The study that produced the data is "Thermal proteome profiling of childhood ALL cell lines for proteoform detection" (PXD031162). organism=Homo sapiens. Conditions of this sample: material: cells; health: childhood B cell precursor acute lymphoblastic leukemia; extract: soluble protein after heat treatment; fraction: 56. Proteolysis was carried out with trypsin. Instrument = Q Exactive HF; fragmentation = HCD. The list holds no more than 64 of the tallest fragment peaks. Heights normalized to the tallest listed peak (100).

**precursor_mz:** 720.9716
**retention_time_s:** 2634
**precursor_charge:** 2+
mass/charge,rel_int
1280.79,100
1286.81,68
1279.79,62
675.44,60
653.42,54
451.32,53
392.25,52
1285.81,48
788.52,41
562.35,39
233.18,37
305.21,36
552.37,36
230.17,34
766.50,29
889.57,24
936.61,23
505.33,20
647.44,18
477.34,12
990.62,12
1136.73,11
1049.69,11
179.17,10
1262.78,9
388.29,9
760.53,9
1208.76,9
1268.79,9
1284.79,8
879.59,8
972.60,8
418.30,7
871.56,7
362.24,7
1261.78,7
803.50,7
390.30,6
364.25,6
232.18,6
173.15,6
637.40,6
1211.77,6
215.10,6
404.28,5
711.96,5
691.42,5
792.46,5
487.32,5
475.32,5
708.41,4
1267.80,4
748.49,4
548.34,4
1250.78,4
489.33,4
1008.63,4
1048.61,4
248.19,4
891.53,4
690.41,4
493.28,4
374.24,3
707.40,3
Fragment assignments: 675.44 is b(4) | 653.42 is y(3) | 451.32 is y(1) | 392.25 is b(1) | 788.52 is b(5) | 562.35 is b(3) | 305.21 is intact tag | 552.37 is y(2) | 766.50 is y(4) | 889.57 is b(6) | 936.61 is y(6) | 505.33 is b(2) | 647.44 is a(4) | 477.34 is a(2) | 990.62 is b(7) | 1049.69 is y(7) | 760.53 is a(5) | 879.59 is y(5) | 972.60 is b(7)-H2O | 871.56 is b(6)-H2O | 364.25 is a(1) | 711.96 is p-H2O++ | 487.32 is b(2)-H2O | 748.49 is y(4)-H2O
Sequences that fit:
#1 [TMTpro]-SLGLLTTK[TMTpro], probability 0.99
Formula: C53[13C]14H119N11[15N]4O18 | Calculated mass: 1439.9209 Da | Error: +5.4 ppm | Intensity explained: 51% | Bond coverage: 7 of 7 | Residues the ladder does not order: none